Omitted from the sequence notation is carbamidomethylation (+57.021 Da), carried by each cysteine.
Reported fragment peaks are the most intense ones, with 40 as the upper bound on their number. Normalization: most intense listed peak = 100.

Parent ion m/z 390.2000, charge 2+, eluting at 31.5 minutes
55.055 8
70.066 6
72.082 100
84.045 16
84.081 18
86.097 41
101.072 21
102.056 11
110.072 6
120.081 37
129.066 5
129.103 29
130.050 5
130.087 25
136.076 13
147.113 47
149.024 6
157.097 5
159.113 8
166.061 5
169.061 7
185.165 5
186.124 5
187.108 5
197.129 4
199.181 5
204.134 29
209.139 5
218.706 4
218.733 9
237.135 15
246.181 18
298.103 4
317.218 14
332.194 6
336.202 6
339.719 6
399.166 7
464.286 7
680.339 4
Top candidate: EGEFAVK
Confidence in the match: secure, 99%
Modified residues: none; Monoisotopic mass: 778.3861 Da; Mass error: -0.9 ppm; Explained intensity: 58%; Residues the ladder does not order: E1-E3
Interpreted peaks:
| m/z | ion |
|---|---|
| 72.08 | V immonium |
| 84.05 | E-H2O immonium |
| 84.08 | K-NH3 immonium |
| 102.06 | a1 |
| 120.08 | F immonium |
| 129.10 | y1-H2O |
| 130.09 | y1-NH3 |
| 147.11 | y1 |
| 169.06 | b2-H2O |
| 246.18 | y2 |
| 298.10 | b3-H2O |
| 317.22 | y3 |
| 464.29 | y4 |

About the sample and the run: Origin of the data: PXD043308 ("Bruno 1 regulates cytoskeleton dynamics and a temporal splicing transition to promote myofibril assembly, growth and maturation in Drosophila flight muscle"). Sample: Drosophila melanogaster. Experimental condition: material: flight muscle. The proteins were cleaved with trypsin. Acquisition: HCD on Q Exactive HF.